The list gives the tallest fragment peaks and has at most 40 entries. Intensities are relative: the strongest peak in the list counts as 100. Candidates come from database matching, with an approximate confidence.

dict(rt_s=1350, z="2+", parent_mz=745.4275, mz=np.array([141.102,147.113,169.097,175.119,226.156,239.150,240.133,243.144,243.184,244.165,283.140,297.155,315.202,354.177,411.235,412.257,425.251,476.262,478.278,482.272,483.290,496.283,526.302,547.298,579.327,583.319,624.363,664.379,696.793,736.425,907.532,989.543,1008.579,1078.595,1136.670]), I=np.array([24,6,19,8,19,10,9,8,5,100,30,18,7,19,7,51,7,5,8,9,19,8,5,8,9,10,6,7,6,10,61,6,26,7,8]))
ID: APGQKTPAQKAPAPK
Chance of being right: 0.99
Not ruled out: none in contention
Modifications: none
Calculated monoisotopic mass: 1488.8413 Da
Precursor error: -0.5 ppm
Bonds covered: 9 of 14
Protein's organism: Equus caballus
Measured neutral mass: 1488.840 Da
Fragment assignments: 141.10 -> a2, 147.11 -> y1, 169.10 -> b2, 226.16 -> y2-H2O, 240.13 -> int. APA, 244.17 -> y2, 283.14 -> int. PGQ, 297.16 -> int. PAQ, 315.20 -> y3, 354.18 -> b4, 411.24 -> int. PGQK, 412.26 -> y4, 425.25 -> int. PAQK, 482.27 -> b5, 483.29 -> y5, 496.28 -> y10-NH3++, 579.33 -> b12-H2O++, 583.32 -> b6, 624.36 -> y12-NH3++, 736.43 -> precursor-H2O++, 907.53 -> y9, 989.54 -> b10-H2O, 1008.58 -> y10, 1078.60 -> b11, 1136.67 -> y11

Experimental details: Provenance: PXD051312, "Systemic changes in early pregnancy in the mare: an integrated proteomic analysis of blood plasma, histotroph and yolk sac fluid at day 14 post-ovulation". Biological source: Equus caballus. The digesting enzyme was trypsin. Acquired with HCD fragmentation.